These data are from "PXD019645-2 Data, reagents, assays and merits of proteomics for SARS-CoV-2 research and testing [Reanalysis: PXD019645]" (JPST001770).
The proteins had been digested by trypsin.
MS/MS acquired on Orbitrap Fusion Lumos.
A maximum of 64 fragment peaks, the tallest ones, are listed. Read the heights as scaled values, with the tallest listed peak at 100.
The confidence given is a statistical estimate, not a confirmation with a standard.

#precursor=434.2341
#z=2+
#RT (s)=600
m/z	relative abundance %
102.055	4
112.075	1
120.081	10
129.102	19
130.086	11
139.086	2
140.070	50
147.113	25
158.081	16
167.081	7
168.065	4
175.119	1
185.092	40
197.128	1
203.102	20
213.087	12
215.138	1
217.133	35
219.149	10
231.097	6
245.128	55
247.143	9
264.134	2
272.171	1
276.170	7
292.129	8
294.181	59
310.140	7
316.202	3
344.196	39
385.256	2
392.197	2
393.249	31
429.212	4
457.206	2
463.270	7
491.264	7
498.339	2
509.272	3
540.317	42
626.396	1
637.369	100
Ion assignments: {"a1+": 102.055, "Imm-F": 120.081, "y1-H2O+": 129.102, "y1-NH3+": 130.086, "y1+": 147.113, "a2+": 203.102, "b2-H2O+": 213.087, "PF-CO internal": 217.133, "FV-CO internal": 219.149, "b2+": 231.097, "PF internal": 245.128, "FV internal": 247.143, "y2-H2O+": 276.170, "y2+": 294.181, "b3-H2O+": 310.140, "PFV internal": 344.196, "y3+": 393.249, "b4-H2O+": 457.206, "PFVF internal": 491.264, "y4+": 540.317, "y5+": 637.369}
Candidate: ETPFVFK
Conf.: firm, 98%
Share of listed intensity explained: 76%
Cleavages seen: 5 of 6
Measured neutral mass: 866.454 Da
Residues the ladder does not order: E1-T2